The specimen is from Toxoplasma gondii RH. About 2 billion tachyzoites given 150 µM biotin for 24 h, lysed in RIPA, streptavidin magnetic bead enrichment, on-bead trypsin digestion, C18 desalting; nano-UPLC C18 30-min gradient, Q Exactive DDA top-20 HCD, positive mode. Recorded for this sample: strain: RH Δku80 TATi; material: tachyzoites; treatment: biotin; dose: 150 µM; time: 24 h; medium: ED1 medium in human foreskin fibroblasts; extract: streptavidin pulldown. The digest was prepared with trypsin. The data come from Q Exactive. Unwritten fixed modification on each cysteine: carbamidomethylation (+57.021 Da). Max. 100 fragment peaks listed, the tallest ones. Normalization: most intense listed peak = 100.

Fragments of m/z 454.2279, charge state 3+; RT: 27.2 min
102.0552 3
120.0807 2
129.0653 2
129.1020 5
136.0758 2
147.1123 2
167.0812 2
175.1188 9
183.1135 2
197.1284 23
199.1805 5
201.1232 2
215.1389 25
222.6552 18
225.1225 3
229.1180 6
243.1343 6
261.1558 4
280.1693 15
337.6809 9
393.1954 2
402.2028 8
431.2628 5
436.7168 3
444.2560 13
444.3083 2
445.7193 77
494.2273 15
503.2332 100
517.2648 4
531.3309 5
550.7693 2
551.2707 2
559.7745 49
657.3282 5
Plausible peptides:
1. ELLDSEDDLRR - 0.99
Theoretical neutral mass: 1359.6630 Da
Precursor error: -0.8 ppm
Matched intensity: 83%
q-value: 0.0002
Protein match: CorA family Mg2+ transporter protein (BN1205_106610, V4Z508)
Position in protein: 702-712
Neutral mass: 1359.662 Da
Order taken from the database: E1-L2, L9-R10
Interpreted peaks:
102.0552,a1
175.1188,y1
201.1232,internal-LD-CO
215.1389,a2
222.6552,y3^2+
225.1225,b2-H2O
229.1180,internal-LD
243.1343,b2
280.1693,y4^2+
337.6809,y5^2+
393.1954,y6-H2O^2+
402.2028,y6^2+
436.7168,y7-H2O^2+
444.3083,y3
445.7193,y7^2+
494.2273,y8-H2O^2+
503.2332,y8^2+
550.7693,y9-H2O^2+
551.2707,y9-H2O^2+ isotope
559.7745,y9^2+
657.3282,y5-NH3